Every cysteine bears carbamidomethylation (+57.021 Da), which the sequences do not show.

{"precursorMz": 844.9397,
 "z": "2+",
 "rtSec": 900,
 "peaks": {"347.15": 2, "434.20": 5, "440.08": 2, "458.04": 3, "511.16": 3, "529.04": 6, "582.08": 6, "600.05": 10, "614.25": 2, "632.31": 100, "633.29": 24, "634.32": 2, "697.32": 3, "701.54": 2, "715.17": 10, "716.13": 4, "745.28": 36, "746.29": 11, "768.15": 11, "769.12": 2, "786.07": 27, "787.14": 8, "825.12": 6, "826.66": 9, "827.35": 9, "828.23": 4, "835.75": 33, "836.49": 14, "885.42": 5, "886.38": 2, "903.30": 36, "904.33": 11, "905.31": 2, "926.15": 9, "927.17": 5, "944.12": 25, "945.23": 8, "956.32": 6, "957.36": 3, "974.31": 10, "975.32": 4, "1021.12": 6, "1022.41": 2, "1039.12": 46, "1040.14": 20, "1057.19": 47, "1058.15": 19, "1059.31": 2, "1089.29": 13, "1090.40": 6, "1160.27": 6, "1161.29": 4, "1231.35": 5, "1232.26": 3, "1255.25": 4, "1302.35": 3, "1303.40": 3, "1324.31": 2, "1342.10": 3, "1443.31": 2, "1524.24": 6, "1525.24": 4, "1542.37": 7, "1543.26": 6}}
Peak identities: [(347.15, "y_3"), (434.20, "y_4"), (632.31, "y_6"), (745.28, "y_7"), (903.30, "y_9"), (974.31, "y_10"), (1089.29, "y_11"), (1160.27, "y_12"), (1231.35, "y_13"), (1302.35, "y_14"), (458.04, "b_5"), (529.04, "b_6"), (600.05, "b_7"), (715.17, "b_8"), (786.07, "b_9"), (944.12, "b_11"), (1057.19, "b_12"), (1255.25, "b_14"), (1542.37, "b_17"), (614.25, "y_6-18"), (885.42, "y_9-18"), (956.32, "y_10-18"), (440.08, "b_5-18"), (511.16, "b_6-18"), (582.08, "b_7-18"), (768.15, "b_9-18"), (825.12, "b_10-18"), (926.15, "b_11-18"), (1039.12, "b_12-18"), (1324.31, "b_15-18"), (835.75, "prec-18^2+"), (633.29, "y_6 isotope"), (716.13, "b_8 isotope"), (746.29, "y_7 isotope"), (769.12, "b_9-18 isotope"), (787.14, "b_9 isotope"), (904.33, "y_9 isotope"), (927.17, "b_11-18 isotope"), (945.23, "b_11 isotope"), (975.32, "y_10 isotope"), (1040.14, "b_12-18 isotope"), (1058.15, "b_12 isotope"), (1090.40, "y_11 isotope"), (1161.29, "y_12 isotope"), (1232.26, "y_13 isotope"), (1303.40, "y_14 isotope"), (1543.26, "b_17 isotope")]
Top hit: ADTVAAADAGTLPTSTVK (secure, 99%)
Mods: none | Monoisotopic mass: 1687.8628 Da | Precursor mass error: +1.2 ppm | Explained intensity: 89% | Cleavages seen: 11 of 17 | Peptide ends: one end was not made by the enzyme | Residues the ladder does not order: A1-V4, G10-T11, P13-T14, T16-V17

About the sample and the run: Cleaved with trypsin. Instrument | LTQ Orbitrap. Fragment m/z values are accurate only to about 0.5.